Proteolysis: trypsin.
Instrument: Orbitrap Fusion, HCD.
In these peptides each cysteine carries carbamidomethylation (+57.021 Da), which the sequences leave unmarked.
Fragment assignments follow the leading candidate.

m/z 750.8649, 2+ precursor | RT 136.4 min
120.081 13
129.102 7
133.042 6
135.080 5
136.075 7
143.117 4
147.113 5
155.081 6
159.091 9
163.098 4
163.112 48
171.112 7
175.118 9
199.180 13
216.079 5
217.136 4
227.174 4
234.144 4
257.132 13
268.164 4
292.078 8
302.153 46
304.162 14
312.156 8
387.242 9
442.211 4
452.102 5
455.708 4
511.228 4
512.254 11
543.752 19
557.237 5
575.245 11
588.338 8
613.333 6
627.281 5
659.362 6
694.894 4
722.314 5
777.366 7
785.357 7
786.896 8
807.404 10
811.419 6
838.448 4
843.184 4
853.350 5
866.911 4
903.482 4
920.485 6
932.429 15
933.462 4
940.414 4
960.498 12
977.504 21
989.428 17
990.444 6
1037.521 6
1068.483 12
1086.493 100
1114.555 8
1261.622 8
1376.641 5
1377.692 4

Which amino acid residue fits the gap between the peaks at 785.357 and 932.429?
A residue mass of 147.068, that of phenylalanine (F), matches the observed gap of 147.072.

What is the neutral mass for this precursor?
Multiplying (m/z − 1.00728) by 2 gives a neutral mass of 1499.715 Da.

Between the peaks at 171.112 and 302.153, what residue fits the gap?
Gap of 131.041 observed, consistent with residue mass 131.040 for methionine (M).

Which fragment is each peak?
y1 +K at 147.113 | y2 +S at 234.144 | y4 +FM at 512.254 | y5 +D at 627.281 | y7 +GT at 785.357 | y8 +F at 932.429 | y9 +G at 989.428 | y10 +P at 1086.493 | y10^2+ at 543.752 | b2 +LG at 171.112 | b3 +M at 302.153 | y1-18 at 129.102 | y10-18 at 1068.483 | a2 at 143.117 | internal-PG at 155.081 | internal-IPG at 268.164 | internal-PGFGTD at 575.245 | immonium F at 120.081

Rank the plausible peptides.
  LGMIPGFGTDFMSK	0.99